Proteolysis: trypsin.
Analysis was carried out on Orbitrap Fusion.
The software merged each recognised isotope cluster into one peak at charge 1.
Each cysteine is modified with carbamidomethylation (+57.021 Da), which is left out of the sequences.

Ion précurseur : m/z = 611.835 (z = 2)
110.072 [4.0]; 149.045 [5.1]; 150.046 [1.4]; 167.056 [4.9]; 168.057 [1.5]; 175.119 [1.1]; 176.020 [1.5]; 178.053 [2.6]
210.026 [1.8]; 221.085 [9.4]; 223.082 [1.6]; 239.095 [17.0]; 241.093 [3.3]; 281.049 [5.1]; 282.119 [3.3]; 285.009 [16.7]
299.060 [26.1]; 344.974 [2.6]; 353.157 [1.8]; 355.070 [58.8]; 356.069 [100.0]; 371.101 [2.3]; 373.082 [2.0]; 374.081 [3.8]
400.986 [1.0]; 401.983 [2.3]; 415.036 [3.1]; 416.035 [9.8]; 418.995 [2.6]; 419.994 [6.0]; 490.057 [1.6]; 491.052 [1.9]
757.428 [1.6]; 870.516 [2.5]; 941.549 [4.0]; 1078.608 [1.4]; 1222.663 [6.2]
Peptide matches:
1) SGHALNNQLLR, 0.90
Modifications: none
Formula: C51H87N19O16
Theoretical neutral mass: 1221.6578 Da
Bond coverage: 5 of 10
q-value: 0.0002
Neutral mass: 1221.655 Da
Order taken from the database: S1-G2, N6-L10
What each peak is: [(1222.663, "p"), (941.549, "y8"), (110.072, "immonium H"), (282.119, "b3"), (870.516, "y7"), (353.157, "b4"), (757.428, "y6"), (1078.608, "y9"), (175.119, "y1")]